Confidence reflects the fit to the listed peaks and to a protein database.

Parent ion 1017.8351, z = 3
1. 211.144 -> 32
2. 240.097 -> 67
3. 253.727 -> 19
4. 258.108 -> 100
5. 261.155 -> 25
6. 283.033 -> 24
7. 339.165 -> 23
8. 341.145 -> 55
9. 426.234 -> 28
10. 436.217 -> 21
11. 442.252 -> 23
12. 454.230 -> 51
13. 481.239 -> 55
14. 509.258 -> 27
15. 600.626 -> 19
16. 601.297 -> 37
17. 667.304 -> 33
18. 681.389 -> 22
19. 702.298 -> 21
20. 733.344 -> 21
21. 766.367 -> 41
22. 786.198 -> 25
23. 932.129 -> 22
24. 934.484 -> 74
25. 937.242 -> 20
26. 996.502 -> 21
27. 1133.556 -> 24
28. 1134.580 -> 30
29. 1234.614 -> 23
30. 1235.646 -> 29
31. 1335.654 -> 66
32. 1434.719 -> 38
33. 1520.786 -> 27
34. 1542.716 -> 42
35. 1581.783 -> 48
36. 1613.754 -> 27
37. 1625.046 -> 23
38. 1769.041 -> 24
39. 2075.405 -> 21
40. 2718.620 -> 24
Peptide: EQVPILGSNVAC[Carbamidomethyl]GLAFTDYHIVADGYGGK (90%)
Precursor error: +0.9 ppm
Bond coverage: 8 of 28
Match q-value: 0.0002
Organism: Sparus aurata
Observed mass: 3050.483 Da
Annotated peaks: 261.155 is y3 | 481.239 is y5 | 667.304 is y7 | 766.367 is y8 | 1542.716 is y14 | 1613.754 is y15 | 932.129 is y27^3 | 258.108 is b2 | 454.230 is b4 | 240.097 is b2-H2O | 339.165 is b3-H2O | 436.217 is b4-H2O | 426.234 is a4

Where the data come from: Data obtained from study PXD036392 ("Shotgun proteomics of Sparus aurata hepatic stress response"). Species: Sparus aurata. The proteins underwent trypsin digestion. Spectrometer: Q Exactive.